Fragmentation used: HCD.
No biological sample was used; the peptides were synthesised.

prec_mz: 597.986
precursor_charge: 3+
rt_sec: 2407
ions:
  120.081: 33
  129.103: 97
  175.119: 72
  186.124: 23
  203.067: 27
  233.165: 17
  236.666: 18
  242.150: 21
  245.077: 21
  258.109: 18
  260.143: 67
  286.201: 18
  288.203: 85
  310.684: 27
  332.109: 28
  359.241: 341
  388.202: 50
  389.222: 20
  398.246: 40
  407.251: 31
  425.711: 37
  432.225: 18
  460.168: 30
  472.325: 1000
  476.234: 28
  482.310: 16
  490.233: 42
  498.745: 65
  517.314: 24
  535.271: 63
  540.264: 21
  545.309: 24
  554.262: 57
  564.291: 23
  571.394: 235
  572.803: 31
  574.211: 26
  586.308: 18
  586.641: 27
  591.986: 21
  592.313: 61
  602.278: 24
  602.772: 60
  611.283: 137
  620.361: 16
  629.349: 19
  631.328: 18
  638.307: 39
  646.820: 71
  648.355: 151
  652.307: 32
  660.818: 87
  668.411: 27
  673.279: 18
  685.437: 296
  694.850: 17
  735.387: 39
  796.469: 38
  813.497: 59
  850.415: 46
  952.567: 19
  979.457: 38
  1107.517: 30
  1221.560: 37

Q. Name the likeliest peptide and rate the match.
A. MKQFLSDEQNVLALR
P(correct): 98%
Runners-up: none

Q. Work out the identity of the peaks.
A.
- 472.325: y4
- 359.241: y3
- 685.437: y6
- 571.394: y5
- 648.355: b5
- 611.283: b10^2+
- 660.818: b11^2+
- 288.203: y2
- 175.119: y1
- 260.143: b2
- 535.271: b4
- 592.313: parent-NH3^3+
- 602.772: b10-NH3^2+
- 813.497: y7
- 554.262: b9^2+
- 388.202: b3
- 850.415: b7
- 490.233: b8^2+
- 735.387: b6
- 979.457: b8
- 796.469: y7-NH3
- 1221.560: b10
- 425.711: b7^2+
- 120.081: immonium F
- 652.307: b11-NH3^2+
- 407.251: y7^2+
- 572.803: y10^2+
- 460.168: int. SDEQ
- 1107.517: b9
- 332.109: int. SDE
- 203.067: int. SD
- 668.411: y6-NH3
- 517.314: int. KQFL
- 602.278: b10-H2O^2+
- 564.291: y10-NH3^2+
- 245.077: int. DE
- 591.986: parent-H2O^3+
- 389.222: int. QFL
- 629.349: y11^2+
- 286.201: y5^2+
- 236.666: y4^2+
- 258.109: int. EQ
- 631.328: b5-NH3
- 620.361: a5

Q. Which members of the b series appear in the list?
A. b2, b3, b4, b5, b6, b7, b8, b9, b10 and b11.

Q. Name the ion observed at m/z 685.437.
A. The signal at m/z 685.437 corresponds to y6, namely the last 6 residues (NVLALR), charge 1+.

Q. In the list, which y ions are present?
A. y1, y2, y3, y4, y5, y6, y7, y10 and y11.

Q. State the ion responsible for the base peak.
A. Peak m/z 472.325 -> y4: the last 4 residues (LALR), charge 1+.